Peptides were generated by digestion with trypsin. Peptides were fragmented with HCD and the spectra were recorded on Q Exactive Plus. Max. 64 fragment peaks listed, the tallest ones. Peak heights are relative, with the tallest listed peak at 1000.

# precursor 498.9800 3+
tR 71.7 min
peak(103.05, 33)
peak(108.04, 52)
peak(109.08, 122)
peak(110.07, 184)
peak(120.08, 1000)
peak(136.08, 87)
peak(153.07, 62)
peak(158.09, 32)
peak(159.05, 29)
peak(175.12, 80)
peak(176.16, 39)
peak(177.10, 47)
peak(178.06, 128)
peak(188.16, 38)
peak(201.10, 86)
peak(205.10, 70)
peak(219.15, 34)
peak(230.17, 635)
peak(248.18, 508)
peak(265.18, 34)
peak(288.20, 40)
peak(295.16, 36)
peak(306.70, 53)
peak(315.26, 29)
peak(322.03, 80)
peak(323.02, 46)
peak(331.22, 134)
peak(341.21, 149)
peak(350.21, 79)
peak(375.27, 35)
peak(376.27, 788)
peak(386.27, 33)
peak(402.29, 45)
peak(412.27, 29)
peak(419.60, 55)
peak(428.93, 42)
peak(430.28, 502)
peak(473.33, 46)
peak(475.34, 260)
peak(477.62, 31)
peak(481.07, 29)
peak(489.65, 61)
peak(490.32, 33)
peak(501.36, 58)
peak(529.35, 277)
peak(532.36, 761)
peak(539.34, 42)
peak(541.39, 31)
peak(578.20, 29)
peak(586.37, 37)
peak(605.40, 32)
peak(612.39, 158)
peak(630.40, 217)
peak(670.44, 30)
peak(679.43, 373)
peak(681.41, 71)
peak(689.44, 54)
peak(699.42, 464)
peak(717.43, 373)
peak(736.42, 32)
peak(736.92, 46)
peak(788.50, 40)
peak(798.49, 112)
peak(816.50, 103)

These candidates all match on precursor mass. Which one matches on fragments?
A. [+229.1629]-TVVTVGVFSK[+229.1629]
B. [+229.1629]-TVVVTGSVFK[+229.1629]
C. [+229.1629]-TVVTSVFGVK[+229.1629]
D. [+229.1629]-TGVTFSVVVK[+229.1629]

Answer: C
Matched b and y fragment ions: 5 for A, 4 for B, 10 for C and 3 for D.

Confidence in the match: 99%
Marked peaks: 120.08 = immonium F | 376.27 = y1 | 532.36 = y3 | 230.17 = whole tag | 430.28 = b2 | 699.42 = b5-18 | 679.43 = y4 | 717.43 = b5 | 529.35 = b3 | 475.34 = y2 | 630.40 = b4 | 612.39 = b4-18 | 331.22 = b1 | 798.49 = b6-18 | 816.50 = b6 | 205.10 = internal FG | 501.36 = a3 | 689.44 = a5 | 177.10 = internal FG-28 | 402.29 = a2 | 788.50 = a6 | 412.27 = b2-18